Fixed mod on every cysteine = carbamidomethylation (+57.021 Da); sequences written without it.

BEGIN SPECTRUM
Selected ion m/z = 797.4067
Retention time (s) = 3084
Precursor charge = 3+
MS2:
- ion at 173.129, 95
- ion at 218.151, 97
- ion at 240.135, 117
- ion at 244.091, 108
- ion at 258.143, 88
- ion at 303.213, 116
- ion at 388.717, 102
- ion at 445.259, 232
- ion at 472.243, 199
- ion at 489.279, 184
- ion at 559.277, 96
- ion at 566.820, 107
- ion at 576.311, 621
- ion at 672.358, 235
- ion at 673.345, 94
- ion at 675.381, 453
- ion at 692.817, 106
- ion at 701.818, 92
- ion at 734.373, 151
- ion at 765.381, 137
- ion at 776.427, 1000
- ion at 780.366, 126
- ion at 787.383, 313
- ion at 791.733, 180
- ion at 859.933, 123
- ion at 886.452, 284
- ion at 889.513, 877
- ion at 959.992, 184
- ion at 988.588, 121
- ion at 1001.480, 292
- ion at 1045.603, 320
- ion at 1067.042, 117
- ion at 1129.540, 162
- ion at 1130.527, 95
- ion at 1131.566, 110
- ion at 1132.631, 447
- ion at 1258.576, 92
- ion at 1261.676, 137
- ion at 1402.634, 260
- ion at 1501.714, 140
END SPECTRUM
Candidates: {"KEDVSIDVDQESGVLTVSGERK": 0.99}
Elemental formula: C99H168N28O40; Bond coverage: 18 of 21; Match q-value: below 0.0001; Protein match: Small heat shock protein heat shock protein 20 (HSP20, D7FUU6); Taxon: Ectocarpus siliculosus; Measured neutral mass: 2389.198 Da; Residues the ladder does not order: D3-V4, G19-E20, R21-K22
Fragment annotation:
ion	m/z
b2-H2O	240.135
DQ internal	244.091
b2	258.143
y2	303.213
y7++	388.717
y8++	445.259
b4	472.243
y4	489.279
b5	559.277
y11++	566.820
y5	576.311
b6	672.358
y6	675.381
b13-H2O++	692.817
b13++	701.818
y7	776.427
b7	787.383
parent-NH3+++	791.733
y16++	859.933
b8	886.452
y8	889.513
y18++	959.992
y9	988.588
b9	1001.480
y10	1045.603
y20++	1067.042
b10	1129.540
y21++	1131.566
y11	1132.631
b11	1258.576
y12	1261.676
b13	1402.634
b14	1501.714

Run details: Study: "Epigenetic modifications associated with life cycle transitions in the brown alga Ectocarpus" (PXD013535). The biological source of the sample is Ectocarpus siliculosus. The sample: strain: Ec32; material: histones from isolated nuclei; extract: acid-extracted histones, SDS-PAGE gel band, protease digest. The peptides come from proteins digested with trypsin. Acquired on Q Exactive HF-X with HCD.